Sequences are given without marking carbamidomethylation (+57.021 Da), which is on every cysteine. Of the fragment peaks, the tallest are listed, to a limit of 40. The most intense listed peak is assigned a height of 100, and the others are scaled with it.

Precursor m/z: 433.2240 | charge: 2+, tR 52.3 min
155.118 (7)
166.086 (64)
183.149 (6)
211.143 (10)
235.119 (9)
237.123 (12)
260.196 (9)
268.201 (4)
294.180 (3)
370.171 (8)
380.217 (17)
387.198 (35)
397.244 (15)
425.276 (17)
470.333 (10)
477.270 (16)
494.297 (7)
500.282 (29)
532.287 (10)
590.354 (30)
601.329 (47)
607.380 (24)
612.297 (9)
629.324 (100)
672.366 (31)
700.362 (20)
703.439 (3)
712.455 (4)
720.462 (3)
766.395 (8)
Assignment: RTELEAF
Confidence: 95%
PTMs: none
Calculated mass: 864.4341 Da
Mass error: -0.8 ppm
Share of listed intensity explained: 63%
Bonds covered: 4 of 6
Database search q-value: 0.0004
Stretches of unproven order: R1-E3
Assigned peaks: y1 (166.086); y2 (237.123); b3-NH3 (370.171); b3 (387.198); b4 (500.282); a5 (601.329); b5-NH3 (612.297); b5 (629.324); a6 (672.366); b6 (700.362)

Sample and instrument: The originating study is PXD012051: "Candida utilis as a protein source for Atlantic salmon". The sample material stems from Salmo salar. Atlantic salmon were fed a fishmeal control diet or diets with soybean meal and/or Candida utilis yeast to study distal intestine responses and plasma proteome changes. Plasma from four fish per diet (fishmeal, soybean meal, soybean meal plus 200 g/kg C. utilis, fishmeal plus 200 g/kg C. utilis) was sampled after 30 days of feeding and analysed by label-free proteomics. Experimental condition: material: blood plasma. The peptides come from proteins digested with trypsin. Acquisition was done on Q Exactive.